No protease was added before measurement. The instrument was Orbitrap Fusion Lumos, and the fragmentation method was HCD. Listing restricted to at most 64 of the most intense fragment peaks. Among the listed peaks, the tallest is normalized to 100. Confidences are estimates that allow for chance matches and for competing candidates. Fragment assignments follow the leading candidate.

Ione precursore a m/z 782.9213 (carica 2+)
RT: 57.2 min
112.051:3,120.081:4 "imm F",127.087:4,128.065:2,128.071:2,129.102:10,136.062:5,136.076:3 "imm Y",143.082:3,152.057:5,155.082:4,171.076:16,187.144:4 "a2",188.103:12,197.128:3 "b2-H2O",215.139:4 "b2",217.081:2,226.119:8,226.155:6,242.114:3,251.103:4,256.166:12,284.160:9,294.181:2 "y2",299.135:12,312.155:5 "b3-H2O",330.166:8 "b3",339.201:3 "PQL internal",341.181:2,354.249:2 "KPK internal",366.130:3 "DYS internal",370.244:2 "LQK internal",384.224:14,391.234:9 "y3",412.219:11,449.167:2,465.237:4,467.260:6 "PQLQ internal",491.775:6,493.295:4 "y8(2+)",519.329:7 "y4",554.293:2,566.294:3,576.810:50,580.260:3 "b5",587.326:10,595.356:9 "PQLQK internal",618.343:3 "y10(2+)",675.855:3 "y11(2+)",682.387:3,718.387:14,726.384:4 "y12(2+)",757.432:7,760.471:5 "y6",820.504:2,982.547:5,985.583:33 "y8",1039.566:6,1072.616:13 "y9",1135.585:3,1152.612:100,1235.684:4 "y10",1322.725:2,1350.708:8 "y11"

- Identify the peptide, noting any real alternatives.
  LTDYSPQLQKPKF (near certain)

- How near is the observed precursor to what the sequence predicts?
  Expected m/z 782.9221; deviation -1.1 ppm.

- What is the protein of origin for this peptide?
  Ornithine transcarbamylase, mitochondrial (OTC, P00480), residues 342 to 354.